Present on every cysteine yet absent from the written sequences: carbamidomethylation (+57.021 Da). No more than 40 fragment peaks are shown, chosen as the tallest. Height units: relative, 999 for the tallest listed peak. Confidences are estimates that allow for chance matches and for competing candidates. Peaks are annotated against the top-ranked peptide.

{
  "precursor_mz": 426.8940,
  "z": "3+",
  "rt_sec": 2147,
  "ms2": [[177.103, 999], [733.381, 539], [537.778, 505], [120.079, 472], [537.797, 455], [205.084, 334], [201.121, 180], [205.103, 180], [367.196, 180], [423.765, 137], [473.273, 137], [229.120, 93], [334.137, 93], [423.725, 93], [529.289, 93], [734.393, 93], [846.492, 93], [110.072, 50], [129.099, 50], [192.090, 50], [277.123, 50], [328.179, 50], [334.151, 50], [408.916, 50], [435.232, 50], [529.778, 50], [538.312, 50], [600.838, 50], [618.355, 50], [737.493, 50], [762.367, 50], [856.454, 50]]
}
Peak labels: imm F (120.08), a2 (177.10), EV-CO internal (201.12), b2 (205.10), EV internal (229.12), FE internal (277.12), b3 (334.14), y6(2+) (367.20), y7(2+) (423.73), y8(2+) (473.27), y9-NH3(2+) (529.29), y9(2+) (537.80), y5 (618.36), y6 (733.38), y6 13C (734.39), y7 (846.49)
Candidate: GFEVIDDIKSR, 99%
PTMs: none
Molecular formula: C56H91N15O19
Monoisotopic mass: 1277.6616 Da
Share of listed intensity explained: 70%
Bond coverage: 5 of 10
Measured neutral mass: 1277.660 Da
Stretches of unproven order: G1-F2, D7-R11

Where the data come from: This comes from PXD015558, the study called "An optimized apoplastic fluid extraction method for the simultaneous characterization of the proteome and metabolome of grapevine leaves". Material from Vitis vinifera was analysed. Digestion enzyme: trypsin. The instrument was TripleTOF 6600.